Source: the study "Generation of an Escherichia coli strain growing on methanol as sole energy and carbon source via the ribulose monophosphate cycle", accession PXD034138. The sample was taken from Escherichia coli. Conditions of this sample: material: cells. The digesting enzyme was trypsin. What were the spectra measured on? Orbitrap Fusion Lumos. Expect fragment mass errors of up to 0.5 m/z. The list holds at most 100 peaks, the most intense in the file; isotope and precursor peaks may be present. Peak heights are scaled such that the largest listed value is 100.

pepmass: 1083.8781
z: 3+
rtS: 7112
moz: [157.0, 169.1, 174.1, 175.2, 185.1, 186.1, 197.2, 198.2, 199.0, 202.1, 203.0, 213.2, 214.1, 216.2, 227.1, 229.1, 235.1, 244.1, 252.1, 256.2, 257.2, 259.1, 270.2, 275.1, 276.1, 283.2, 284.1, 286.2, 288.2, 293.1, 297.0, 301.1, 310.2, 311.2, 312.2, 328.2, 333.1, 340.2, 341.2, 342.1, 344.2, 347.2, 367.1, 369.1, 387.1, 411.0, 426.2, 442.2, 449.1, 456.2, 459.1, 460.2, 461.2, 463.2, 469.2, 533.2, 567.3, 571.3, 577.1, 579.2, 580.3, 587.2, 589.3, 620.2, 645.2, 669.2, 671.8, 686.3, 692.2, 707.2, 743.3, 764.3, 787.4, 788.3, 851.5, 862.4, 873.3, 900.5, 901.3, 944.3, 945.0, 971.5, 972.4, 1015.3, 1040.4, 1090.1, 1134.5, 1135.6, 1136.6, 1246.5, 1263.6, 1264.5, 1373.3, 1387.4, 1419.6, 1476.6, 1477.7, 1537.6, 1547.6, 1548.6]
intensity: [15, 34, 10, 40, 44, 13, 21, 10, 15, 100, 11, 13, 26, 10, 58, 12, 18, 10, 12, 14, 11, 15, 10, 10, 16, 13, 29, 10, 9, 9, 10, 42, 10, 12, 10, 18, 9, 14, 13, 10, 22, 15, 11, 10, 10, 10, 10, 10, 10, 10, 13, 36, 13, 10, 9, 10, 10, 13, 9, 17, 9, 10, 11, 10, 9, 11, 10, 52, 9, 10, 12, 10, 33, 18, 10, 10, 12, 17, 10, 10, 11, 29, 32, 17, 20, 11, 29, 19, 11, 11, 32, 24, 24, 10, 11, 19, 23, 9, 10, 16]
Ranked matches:
  SNVYGKNHDTGVSPVFAGGVEYAITPEIATR (prob. 99%)
Modifications: none
Precursor error: +0.7 ppm
Bond coverage: 18 of 30
Protein match: Outer membrane protein A (ompA, P0A911)
Observed mass: 3248.612 Da
Residues whose order the peaks leave open: S1-N2, Y4-D9, T10-G11, V12-A17
Marked peaks: 157.0 = y1-18, 175.2 = y1, 185.1 = b2-17, 202.1 = b2, 276.1 = y2, 284.1 = b3-17, 301.1 = b3, 347.2 = y3, 460.2 = y4, 461.2 = y4 iso1, 571.3 = y5-18, 587.2 = b11^2, 589.3 = y5, 686.3 = y6, 787.4 = y7, 788.3 = y7 iso1, 900.5 = y8, 944.3 = b19^2, 971.5 = y9, 1015.3 = b9, 1134.5 = y10, 1135.6 = y10 iso1, 1246.5 = y11-17, 1263.6 = y11, 1264.5 = y11 iso1, 1419.6 = y13, 1476.6 = y14